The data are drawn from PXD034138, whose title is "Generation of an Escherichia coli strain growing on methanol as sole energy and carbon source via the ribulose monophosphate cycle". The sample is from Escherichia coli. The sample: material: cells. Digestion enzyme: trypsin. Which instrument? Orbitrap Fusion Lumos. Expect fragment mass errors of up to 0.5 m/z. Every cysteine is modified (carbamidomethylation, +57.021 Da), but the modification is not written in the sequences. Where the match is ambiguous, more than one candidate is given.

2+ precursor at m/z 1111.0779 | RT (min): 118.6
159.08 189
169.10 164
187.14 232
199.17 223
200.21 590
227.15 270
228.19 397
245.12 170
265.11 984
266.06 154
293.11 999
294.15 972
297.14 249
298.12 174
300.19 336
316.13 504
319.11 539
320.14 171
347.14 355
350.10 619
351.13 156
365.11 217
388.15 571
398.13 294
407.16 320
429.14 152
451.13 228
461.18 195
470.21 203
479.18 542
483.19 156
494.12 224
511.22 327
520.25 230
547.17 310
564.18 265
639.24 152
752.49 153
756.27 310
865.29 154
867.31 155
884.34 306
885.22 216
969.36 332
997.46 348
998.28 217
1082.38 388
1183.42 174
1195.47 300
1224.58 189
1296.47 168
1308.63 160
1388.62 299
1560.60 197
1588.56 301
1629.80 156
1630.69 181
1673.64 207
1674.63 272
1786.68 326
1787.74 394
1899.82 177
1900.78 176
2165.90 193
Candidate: YEGEIIQSDRPGENILLFK
Assignment confidence: 0.99
Modified residues: none | Monoisotopic mass: 2220.1426 Da | Bonds covered: 9 of 18 | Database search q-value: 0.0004 | Protein match: Lactaldehyde dehydrogenase (aldA, P25553) | Protein positions: 122-140 | Species: Escherichia coli | Precursor neutral mass: 2220.141 Da | Stretches of unproven order: Y1-E2, I6-Q7, S8-N14, F18-K19
Assignments: 294.15 [y2], 407.16 [y3], 520.25 [y4], 1388.62 [y12], 1629.80 [y14], 293.11 [b2], 350.10 [b3], 479.18 [b4], 1588.56 [b14], 461.18 [b4-H2O], 265.11 [a2], 451.13 [a4], 564.18 [a5], 351.13 [b3 isotope], 1630.69 [y14 isotope]